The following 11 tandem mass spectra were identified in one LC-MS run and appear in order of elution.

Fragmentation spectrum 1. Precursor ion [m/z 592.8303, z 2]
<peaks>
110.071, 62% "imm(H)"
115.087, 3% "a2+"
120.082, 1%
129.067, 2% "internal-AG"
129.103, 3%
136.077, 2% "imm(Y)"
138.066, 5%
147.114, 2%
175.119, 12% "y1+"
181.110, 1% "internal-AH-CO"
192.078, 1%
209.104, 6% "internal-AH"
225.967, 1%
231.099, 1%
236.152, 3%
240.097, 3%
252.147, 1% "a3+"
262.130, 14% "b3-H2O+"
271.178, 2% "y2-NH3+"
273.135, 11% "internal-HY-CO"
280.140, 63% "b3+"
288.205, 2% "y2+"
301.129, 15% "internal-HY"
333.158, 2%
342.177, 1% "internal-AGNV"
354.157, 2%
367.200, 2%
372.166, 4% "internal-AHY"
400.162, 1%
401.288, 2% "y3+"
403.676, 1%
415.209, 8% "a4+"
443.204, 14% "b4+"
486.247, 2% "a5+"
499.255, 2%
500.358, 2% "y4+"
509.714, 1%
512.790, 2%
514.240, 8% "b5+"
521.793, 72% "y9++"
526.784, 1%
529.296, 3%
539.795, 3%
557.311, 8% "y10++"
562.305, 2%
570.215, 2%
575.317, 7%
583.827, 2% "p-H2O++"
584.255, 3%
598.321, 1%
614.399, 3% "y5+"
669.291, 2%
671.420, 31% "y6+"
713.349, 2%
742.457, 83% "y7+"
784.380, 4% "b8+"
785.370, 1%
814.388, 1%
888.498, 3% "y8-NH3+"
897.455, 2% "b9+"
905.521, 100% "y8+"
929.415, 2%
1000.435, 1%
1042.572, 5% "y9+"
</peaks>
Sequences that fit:
- AAHYAGNVIIR: 99%
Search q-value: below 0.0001 | Observed mass: 1183.646 Da
Further peaks fit a co-eluting peptide: QQDTDVHTEL, charge 2, m/z 593.27; its peaks: y4+ at 499.255, y5+ at 598.321, y6+ at 713.349, y8+ at 929.415

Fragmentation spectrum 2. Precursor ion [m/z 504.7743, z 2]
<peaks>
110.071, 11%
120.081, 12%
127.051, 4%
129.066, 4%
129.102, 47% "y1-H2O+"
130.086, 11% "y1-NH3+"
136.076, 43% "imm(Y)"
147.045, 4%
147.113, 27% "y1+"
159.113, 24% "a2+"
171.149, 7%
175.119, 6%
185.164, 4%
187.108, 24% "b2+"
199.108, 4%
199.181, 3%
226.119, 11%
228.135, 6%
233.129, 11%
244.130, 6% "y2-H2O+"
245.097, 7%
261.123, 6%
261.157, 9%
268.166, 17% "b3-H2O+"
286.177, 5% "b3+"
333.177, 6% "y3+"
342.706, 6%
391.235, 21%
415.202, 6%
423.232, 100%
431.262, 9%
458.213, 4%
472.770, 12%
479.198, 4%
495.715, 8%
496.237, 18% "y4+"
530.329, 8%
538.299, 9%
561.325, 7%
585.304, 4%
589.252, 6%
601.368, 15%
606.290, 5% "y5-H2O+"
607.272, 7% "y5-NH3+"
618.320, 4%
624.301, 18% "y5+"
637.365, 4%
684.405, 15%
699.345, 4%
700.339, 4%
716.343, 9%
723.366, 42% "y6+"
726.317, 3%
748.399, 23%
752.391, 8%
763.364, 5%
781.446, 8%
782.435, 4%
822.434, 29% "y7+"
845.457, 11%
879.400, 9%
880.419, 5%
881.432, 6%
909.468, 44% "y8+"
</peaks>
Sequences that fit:
- VSVVQYADK: 99%
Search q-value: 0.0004 | Observed mass: 1007.534 Da
Further peaks fit a co-eluting peptide: YPM(ox)AVGLNK, charge 2, m/z 504.76; its peaks: b2+ at 261.123, y2+ at 261.157, y4+ at 431.262, b4+ at 479.198, y5+ at 530.329, y6+ at 601.368, y7+ at 748.399, y8+ at 845.457

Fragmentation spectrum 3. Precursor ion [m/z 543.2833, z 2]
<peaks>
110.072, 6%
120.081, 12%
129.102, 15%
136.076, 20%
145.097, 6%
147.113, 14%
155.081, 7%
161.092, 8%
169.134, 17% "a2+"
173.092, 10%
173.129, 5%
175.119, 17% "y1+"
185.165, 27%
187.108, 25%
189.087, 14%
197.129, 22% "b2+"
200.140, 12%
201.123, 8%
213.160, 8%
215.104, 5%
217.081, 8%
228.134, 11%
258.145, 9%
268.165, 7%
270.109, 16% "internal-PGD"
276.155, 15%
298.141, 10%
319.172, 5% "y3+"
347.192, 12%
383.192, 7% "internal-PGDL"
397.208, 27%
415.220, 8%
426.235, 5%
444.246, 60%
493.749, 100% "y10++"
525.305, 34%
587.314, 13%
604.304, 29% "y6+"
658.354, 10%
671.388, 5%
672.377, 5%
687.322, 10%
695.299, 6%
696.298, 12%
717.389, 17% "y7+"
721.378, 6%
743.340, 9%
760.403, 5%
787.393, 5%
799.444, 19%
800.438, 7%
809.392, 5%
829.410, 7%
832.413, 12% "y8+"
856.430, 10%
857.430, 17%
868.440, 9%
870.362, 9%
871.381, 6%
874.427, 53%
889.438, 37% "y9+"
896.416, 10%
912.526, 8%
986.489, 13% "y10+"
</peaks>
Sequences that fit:
- VPGDLGEVGSR: 99%
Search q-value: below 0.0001 | Protein: NCBP2 antisense 2 (head to head) (NCBP2AS2, A0A2U9C2M8) | Residues: 66-76 | Observed mass: 1084.552 Da

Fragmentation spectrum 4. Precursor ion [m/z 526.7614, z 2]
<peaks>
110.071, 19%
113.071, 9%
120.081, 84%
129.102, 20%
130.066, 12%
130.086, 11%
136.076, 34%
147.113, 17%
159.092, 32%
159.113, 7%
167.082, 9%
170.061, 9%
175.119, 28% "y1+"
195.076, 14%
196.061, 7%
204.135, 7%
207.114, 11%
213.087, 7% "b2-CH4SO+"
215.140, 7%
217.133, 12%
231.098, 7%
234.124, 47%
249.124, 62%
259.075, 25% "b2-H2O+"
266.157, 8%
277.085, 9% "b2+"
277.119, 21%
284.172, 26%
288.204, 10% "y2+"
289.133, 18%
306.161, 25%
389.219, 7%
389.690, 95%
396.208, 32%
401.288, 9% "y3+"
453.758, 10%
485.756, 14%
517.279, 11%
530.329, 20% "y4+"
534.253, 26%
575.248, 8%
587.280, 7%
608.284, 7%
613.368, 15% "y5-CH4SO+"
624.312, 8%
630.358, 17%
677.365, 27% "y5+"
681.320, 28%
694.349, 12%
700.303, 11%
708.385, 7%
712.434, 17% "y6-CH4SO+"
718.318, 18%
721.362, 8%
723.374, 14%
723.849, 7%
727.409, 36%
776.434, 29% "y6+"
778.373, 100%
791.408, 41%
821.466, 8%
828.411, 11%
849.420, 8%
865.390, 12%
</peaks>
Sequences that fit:
- EM(ox)VM(ox)ELIR: 90%
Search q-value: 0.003 | Observed mass: 1051.508 Da

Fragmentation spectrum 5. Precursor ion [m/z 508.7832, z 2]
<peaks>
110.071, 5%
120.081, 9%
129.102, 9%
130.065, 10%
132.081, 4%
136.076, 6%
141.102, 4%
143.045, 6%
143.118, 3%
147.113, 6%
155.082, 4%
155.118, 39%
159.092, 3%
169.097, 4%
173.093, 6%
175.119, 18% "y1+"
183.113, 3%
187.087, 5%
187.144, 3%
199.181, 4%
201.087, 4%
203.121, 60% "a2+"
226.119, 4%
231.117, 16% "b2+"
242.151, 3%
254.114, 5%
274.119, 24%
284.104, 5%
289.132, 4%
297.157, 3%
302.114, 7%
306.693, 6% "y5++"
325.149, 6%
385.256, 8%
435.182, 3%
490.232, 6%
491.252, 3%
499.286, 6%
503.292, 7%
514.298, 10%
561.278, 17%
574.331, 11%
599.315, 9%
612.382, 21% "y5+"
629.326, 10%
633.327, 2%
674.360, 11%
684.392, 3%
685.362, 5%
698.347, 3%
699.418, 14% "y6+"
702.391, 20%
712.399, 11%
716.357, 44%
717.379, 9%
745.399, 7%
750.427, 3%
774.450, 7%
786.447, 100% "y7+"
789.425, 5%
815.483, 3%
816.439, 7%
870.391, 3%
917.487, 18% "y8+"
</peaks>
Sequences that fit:
- VMSSPNLLR: 99%
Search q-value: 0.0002 | Observed mass: 1015.552 Da
Further peaks fit a co-eluting peptide: EAAALAWER, charge 2, m/z 508.76; its peaks: b2+ at 201.087, y4+ at 561.278, y5+ at 674.360, y6+ at 745.399, y7+ at 816.439

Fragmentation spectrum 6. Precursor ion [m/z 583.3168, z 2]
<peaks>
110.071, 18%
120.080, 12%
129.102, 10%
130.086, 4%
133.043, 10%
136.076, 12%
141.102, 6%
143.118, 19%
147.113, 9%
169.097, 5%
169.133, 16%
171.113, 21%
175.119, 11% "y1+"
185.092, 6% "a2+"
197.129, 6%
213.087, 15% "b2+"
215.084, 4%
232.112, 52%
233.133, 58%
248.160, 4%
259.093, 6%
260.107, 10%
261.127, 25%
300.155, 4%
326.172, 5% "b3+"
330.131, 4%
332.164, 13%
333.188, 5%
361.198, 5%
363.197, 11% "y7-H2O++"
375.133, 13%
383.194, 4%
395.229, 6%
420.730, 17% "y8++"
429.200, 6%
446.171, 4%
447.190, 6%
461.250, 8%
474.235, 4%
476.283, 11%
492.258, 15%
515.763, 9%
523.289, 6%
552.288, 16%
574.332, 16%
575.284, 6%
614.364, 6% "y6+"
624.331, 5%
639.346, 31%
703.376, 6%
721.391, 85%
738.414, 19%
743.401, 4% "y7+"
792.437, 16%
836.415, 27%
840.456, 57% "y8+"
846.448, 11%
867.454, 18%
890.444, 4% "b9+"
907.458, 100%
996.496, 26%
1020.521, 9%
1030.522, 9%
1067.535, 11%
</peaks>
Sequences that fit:
- DPIPEAVAPTR: 90%
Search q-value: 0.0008 | Observed mass: 1164.619 Da
Further peaks fit a co-eluting peptide: M(ox)LADPTGAFTK, charge 2, m/z 584.29; its peaks: y1+ at 147.113, y2+ at 248.160, b2+ at 261.127, b3+ at 332.164, y3+ at 395.229, b4+ at 447.190, y5+ at 523.289, y6+ at 624.331, y7+ at 721.391, y8+ at 836.415, y9+ at 907.458

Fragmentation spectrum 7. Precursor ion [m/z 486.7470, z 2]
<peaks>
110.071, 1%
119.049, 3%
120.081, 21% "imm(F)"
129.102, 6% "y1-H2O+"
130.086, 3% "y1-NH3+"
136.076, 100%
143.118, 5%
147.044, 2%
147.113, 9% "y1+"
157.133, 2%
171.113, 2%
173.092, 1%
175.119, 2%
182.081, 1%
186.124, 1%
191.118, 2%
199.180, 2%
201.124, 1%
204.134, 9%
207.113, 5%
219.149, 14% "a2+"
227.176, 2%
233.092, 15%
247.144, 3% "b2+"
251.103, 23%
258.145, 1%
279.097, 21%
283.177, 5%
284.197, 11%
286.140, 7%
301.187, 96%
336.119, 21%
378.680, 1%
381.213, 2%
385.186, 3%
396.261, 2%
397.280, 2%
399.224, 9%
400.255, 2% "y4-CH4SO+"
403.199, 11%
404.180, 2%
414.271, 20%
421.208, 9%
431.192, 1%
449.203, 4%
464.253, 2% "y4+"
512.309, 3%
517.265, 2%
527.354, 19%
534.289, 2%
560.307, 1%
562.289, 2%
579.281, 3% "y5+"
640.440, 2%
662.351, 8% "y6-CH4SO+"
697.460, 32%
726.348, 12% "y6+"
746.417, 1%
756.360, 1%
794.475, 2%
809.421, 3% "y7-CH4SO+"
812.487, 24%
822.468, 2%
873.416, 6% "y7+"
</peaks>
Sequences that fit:
- VFFDM(ox)GIK: 90%
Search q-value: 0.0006 | Observed mass: 971.479 Da

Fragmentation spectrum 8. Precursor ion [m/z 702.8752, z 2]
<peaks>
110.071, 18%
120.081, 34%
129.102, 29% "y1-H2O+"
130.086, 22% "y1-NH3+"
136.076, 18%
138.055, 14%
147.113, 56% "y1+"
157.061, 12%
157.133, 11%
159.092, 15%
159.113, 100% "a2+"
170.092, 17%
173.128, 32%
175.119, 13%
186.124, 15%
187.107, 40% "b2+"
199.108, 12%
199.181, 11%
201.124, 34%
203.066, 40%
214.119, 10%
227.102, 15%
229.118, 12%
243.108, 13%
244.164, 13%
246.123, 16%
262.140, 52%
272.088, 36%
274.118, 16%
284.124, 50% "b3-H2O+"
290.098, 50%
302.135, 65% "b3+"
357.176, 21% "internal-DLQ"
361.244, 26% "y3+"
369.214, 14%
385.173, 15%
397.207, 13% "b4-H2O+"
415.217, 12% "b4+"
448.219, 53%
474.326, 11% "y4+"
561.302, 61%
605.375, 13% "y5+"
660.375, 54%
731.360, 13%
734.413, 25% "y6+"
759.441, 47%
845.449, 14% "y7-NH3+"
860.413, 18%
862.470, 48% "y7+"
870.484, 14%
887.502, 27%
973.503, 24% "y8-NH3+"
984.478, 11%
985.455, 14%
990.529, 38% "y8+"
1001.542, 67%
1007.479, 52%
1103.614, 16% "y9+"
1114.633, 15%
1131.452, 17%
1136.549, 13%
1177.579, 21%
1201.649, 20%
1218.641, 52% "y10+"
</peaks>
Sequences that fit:
- SVDLQQEMITLK: 99%
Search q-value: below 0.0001 | Observed mass: 1403.736 Da

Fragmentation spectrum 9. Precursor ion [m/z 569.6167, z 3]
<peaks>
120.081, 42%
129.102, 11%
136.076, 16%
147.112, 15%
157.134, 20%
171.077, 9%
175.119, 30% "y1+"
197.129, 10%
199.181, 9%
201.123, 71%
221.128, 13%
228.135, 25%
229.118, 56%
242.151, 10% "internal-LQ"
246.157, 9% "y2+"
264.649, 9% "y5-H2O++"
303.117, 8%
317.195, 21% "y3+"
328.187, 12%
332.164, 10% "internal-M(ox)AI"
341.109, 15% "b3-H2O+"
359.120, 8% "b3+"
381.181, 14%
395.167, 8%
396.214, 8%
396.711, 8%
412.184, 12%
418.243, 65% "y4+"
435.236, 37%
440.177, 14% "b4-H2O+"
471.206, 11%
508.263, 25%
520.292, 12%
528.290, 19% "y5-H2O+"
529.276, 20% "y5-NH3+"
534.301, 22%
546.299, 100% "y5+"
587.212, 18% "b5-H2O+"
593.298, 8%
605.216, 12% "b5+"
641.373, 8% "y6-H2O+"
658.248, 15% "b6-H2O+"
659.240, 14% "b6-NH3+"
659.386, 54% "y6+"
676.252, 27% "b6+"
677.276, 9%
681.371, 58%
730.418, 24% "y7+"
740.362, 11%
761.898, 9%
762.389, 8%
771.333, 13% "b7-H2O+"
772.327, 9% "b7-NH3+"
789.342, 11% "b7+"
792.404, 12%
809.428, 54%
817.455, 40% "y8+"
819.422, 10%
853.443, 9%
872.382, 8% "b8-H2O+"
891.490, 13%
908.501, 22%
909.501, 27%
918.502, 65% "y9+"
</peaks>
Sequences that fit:
- EDNVM(ox)AITSALQTAAR: 99%
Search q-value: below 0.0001 | Observed mass: 1705.828 Da
Further peaks fit a co-eluting peptide: DIVQFVPYR, charge 2, m/z 568.81; its peaks: b2+ at 229.118, b3+ at 328.187, y3+ at 435.236, y4+ at 534.301, y5+ at 681.371, y6+ at 809.428, y7+ at 908.501

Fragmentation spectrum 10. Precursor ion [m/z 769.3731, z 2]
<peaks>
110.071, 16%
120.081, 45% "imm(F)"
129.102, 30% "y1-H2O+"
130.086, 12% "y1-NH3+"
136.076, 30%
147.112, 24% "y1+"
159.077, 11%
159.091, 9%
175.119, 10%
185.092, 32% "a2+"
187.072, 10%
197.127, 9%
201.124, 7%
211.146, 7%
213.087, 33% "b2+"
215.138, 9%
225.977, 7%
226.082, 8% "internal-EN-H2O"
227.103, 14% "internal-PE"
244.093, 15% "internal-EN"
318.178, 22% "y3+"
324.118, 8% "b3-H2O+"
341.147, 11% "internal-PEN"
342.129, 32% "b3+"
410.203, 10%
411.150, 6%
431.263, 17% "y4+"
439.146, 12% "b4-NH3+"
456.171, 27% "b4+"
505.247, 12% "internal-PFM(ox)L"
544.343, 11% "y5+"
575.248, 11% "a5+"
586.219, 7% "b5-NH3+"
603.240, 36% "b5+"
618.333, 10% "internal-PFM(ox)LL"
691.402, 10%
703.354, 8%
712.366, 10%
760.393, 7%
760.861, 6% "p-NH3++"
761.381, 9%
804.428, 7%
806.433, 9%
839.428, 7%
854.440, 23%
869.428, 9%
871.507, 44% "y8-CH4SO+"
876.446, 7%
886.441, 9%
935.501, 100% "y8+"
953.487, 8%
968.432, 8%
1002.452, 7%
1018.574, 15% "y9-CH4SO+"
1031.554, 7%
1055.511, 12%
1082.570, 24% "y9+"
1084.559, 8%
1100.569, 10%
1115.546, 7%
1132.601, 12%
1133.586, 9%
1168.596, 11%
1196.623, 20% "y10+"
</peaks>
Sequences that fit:
- DPENFPFM(ox)LLGNK: 99%
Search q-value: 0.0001 | Observed mass: 1536.732 Da

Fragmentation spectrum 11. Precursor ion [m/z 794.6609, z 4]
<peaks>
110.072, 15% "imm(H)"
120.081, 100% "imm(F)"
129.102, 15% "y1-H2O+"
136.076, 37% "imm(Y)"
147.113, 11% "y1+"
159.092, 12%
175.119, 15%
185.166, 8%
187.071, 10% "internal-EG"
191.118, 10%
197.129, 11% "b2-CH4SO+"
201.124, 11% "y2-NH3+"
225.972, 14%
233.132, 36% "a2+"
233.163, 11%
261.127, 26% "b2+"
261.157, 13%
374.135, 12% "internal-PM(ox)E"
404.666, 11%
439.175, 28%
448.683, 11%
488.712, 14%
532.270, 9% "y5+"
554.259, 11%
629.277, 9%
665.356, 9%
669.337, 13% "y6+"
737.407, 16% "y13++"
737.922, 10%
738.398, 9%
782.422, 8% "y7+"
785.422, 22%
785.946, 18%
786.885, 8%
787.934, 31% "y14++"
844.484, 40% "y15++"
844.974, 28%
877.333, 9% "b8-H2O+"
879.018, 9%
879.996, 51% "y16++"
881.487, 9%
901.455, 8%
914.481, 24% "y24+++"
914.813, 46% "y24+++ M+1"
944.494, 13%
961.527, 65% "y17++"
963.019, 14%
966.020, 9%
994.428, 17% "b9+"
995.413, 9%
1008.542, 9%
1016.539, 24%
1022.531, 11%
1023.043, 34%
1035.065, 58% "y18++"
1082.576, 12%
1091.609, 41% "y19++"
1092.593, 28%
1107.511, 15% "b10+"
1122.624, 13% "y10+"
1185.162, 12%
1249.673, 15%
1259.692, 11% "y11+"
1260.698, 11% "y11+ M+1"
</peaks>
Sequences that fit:
- M(ox)LSSPM(ox)ESVLFYAITTLHNLLLHQEGAK: 99%
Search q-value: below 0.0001 | Observed mass: 3174.614 Da

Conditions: Sample organism: Scophthalmus maximus. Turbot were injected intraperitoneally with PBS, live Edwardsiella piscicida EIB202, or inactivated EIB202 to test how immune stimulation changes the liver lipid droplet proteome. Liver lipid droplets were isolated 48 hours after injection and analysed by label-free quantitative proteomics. Protein digestion was performed with trypsin. These are HCD spectra acquired on Q Exactive HF.